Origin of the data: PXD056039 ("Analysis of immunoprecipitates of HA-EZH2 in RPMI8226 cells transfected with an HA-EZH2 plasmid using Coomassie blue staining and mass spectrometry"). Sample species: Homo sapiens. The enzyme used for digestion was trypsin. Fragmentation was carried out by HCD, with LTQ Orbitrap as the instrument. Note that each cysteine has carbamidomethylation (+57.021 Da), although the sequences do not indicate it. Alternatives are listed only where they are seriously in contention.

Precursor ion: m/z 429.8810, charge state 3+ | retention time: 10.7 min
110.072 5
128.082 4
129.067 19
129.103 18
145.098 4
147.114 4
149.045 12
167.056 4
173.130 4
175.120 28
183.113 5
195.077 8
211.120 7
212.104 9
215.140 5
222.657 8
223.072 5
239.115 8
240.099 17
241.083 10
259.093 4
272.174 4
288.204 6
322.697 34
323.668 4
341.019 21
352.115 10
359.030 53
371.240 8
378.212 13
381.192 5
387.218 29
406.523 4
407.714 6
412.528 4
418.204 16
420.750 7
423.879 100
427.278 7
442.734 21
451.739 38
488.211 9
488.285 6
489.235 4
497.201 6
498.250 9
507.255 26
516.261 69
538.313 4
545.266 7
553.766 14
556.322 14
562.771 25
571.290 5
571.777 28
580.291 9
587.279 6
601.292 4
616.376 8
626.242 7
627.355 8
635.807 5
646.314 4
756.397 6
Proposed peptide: QQEEEAERLR (almost certain)
Modifications: none
Theoretical neutral mass: 1286.6215 Da
Explained intensity: 58%
Protein: Unconventional myosin-VI (MYO6, Q9UM54)
Location: 918-927
Species: Homo sapiens
Precursor neutral mass: 1286.621 Da
Order not shown by the fragments: A6-E7
Labelled peaks:
110.072 5 none
128.082 4 none
129.067 19 none
129.103 18 none
145.098 4 none
147.114 4 none
149.045 12 none
167.056 4 none
173.130 4 none
175.120 28 y1
183.113 5 none
195.077 8 none
211.120 7 none
212.104 9 none
215.140 5 none
222.657 8 y3 2+
223.072 5 none
239.115 8 b2-H2O
240.099 17 b2-NH3
241.083 10 internal EE-H2O
259.093 4 internal EE
272.174 4 none
288.204 6 y2
322.697 34 y5 2+
323.668 4 none
341.019 21 none
352.115 10 none
359.030 53 none
371.240 8 none
378.212 13 y6-H2O 2+
381.192 5 none
387.218 29 y6 2+
406.523 4 none
407.714 6 none
412.528 4 none
418.204 16 none
420.750 7 none
423.879 100 precursor-H2O 3+
427.278 7 y3-NH3
442.734 21 y7-H2O 2+
451.739 38 y7 2+
488.211 9 none
488.285 6 none
489.235 4 none
497.201 6 b4-H2O
498.250 9 none
507.255 26 y8-H2O 2+
516.261 69 y8 2+
538.313 4 none
545.266 7 none
553.766 14 none
556.322 14 y4-NH3
562.771 25 none
571.290 5 y9-H2O 2+
571.777 28 y9-NH3 2+
580.291 9 y9 2+
587.279 6 none
601.292 4 none
616.376 8 none
626.242 7 b5-H2O
627.355 8 y5-NH3
635.807 5 none
646.314 4 none
756.397 6 y6-NH3